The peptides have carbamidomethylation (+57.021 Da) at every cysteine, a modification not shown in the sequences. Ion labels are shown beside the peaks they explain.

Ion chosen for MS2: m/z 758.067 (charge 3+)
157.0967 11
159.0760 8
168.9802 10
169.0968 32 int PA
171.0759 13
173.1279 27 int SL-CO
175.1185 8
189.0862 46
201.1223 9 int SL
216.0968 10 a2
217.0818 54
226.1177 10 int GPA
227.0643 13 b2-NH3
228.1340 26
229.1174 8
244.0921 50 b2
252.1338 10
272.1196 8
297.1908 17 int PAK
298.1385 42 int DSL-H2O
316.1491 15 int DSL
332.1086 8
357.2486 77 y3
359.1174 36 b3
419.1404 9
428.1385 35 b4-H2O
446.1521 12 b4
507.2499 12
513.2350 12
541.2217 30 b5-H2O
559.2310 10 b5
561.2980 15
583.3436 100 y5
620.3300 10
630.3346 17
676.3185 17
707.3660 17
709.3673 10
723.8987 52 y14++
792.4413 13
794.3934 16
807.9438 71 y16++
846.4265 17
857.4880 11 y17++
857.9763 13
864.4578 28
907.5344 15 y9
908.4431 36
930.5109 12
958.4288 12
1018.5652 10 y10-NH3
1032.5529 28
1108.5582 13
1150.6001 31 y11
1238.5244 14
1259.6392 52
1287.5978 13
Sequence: DQDSLVPAPAKDQGPAVPEPLK [fairly high, 90%]
PTMs: none
Backbone bonds with an ion: 10 of 21
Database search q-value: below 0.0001
Precursor neutral mass: 2271.179 Da
Residues the ladder does not order: D1-Q2, P7-A8, P9-K11, D12-Q13, G14-V17, P18-E19, P20-K22

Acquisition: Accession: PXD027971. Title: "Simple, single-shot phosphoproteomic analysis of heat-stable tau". Species in the dataset: Macaca mulatta and Rattus norvegicus. Conditions of this sample: material: dorsolateral prefrontal cortex; time: 7 years of age; age group: young; extract: heat-stable fraction, total lysate (unenriched). Digestion protease: trypsin. The measurements were made on Q Exactive.